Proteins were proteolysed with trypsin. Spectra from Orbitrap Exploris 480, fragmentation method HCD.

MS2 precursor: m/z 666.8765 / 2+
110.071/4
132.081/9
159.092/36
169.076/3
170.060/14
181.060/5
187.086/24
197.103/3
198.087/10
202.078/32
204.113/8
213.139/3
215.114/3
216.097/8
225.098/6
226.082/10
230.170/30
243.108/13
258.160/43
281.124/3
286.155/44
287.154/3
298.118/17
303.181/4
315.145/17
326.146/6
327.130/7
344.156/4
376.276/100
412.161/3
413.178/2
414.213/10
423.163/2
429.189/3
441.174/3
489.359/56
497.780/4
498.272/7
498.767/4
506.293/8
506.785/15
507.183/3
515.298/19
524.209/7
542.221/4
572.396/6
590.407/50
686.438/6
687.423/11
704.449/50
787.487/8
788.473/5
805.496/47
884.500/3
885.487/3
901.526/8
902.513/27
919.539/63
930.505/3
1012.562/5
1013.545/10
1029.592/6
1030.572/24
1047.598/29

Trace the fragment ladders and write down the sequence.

A precursor at m/z 666.8765 with charge 2+ means a neutral mass of 1331.738 Da.

y series read C-terminus first; origin at water plus a proton (19.018):
y1 376.276: +357.258 = K(+229.16)
y2 489.359: +113.083 = L/I
y3 590.407: +101.048 = T
y4 704.449: +114.042 = N
y5 805.496: +101.047 = T
y6 919.539: +114.043 = N
y7 1047.598: +128.059 = Q
Mass difference, last y ion to MH+: 285.15 = maybe E + R, or V + W; order not shown

b series, N-terminal residue first, counted from a proton (1.007):
b2 286.155: +285.148 = maybe E + R, or V + W; order not shown
b3 414.213: +128.058 = Q

These steps get as far as <285.148>QNTNTLK(+229.16), leaving the gaps open. L stands for leucine or isoleucine, which have the same mass.

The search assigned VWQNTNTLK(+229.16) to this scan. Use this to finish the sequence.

Gap 285.148 -> VW (285.148)
Peptide mass: 1331.740 Da (calculated).

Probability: 0.99
Explained peaks: imm. W = 159.09; int. NT-H2O = 198.09; int. QN-CO = 215.11; int. NT = 216.10; whole tag = 230.17; int. QN = 243.11; a2 = 258.16; b2 = 286.16; int. WQ = 315.15; int. QNT-H2O = 326.15; int. QNT = 344.16; y1 = 376.28; b3 = 414.21; int. WQN = 429.19; y2 = 489.36; y7-H2O²⁺ = 515.30; y3-H2O = 572.40; y3 = 590.41; y4-H2O = 686.44; y4-NH3 = 687.42; y4 = 704.45; y5-H2O = 787.49; y5-NH3 = 788.47; y5 = 805.50; y6-H2O = 901.53; y6-NH3 = 902.51; y6 = 919.54; y7-H2O = 1029.59; y7-NH3 = 1030.57; y7 = 1047.60